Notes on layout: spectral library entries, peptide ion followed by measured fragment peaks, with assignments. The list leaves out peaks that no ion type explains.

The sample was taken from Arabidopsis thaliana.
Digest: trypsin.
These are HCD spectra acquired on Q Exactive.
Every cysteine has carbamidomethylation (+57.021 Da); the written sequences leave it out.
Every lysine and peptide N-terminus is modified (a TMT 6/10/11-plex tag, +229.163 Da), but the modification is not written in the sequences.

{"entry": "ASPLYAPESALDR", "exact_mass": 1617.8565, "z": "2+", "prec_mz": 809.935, "data": [[136.075, 0.111, "imm(Y)"], [175.118, 0.732, "y1"], [230.169, 1.000, "cleaved tag"], [273.211, 0.271, "a1"], [301.206, 0.416, "b1"], [360.244, 0.152, "a2"], [388.236, 0.413, "b2"], [561.300, 0.208, "y5"], [570.381, 0.112, "a4"], [598.376, 0.202, "b4"], [733.443, 0.124, "a5"], [761.438, 0.272, "b5"], [787.392, 0.307, "y7"], [832.478, 0.327, "b6"], [858.425, 0.139, "y8"], [1021.490, 0.117, "y9"], [1231.629, 0.432, "y11"], [1318.640, 0.263, "y12"]]}
Chance of being right: 99%

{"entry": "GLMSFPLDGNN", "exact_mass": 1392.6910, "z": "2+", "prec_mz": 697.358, "data": [[120.083, 0.490, "imm(F)"], [133.062, 0.218, "y1"], [173.057, 0.071, "internal DG"], [183.152, 0.311, "internal PL-CO"], [211.147, 0.114, "internal PL"], [230.081, 0.122, "y2-NH3"], [230.174, 0.278, "cleaved tag"], [287.103, 0.118, "y3-NH3"], [287.196, 0.100, "b1"], [326.176, 0.252, "internal PLD"], [372.287, 0.138, "a2"], [400.281, 0.299, "b2"], [503.330, 0.081, "a3"], [531.324, 0.447, "b3"], [590.361, 0.191, "a4"], [600.346, 0.331, "b4-H2O"], [612.273, 0.070, "y6-NH3"], [618.357, 1.000, "b4"], [737.432, 0.577, "a5"], [747.415, 0.231, "b5-H2O"], [765.427, 0.783, "b5"], [1090.594, 0.080, "b8"]]}
Chance of being right: 99%

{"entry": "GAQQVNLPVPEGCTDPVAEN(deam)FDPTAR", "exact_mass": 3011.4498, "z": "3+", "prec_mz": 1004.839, "data": [[169.136, 0.235, "internal PV-CO"], [175.122, 0.108, "y1"], [197.132, 0.085, "internal PV"], [199.111, 0.133, "internal PT"], [214.122, 0.054, "y4-NH3 2+"], [218.063, 0.044, "internal GC"], [227.106, 0.163, "internal PE"], [230.174, 0.054, "cleaved tag"], [284.128, 0.123, "internal PEG"], [358.234, 0.071, "b2"], [427.238, 0.064, "y4-NH3"], [444.169, 0.047, "internal PEGC"], [444.263, 1.000, "y4"], [486.295, 0.181, "b3"], [586.361, 0.073, "a4"], [614.356, 0.455, "b4"], [660.240, 0.230, "internal PEGCTD"], [685.430, 0.067, "a5"], [706.364, 0.121, "y6"], [713.426, 0.269, "b5"], [799.476, 0.063, "a6"], [821.391, 0.094, "y7"], [827.471, 0.716, "b6"], [912.562, 0.150, "a7"], [940.558, 0.549, "b7"], [950.437, 0.076, "y8"], [1021.472, 0.157, "y9"], [1037.609, 0.063, "b8"], [1108.686, 0.080, "a9"], [1136.681, 0.222, "b9"], [1217.600, 0.451, "y11"], [1332.626, 0.049, "y12"]]}
Chance of being right: 99%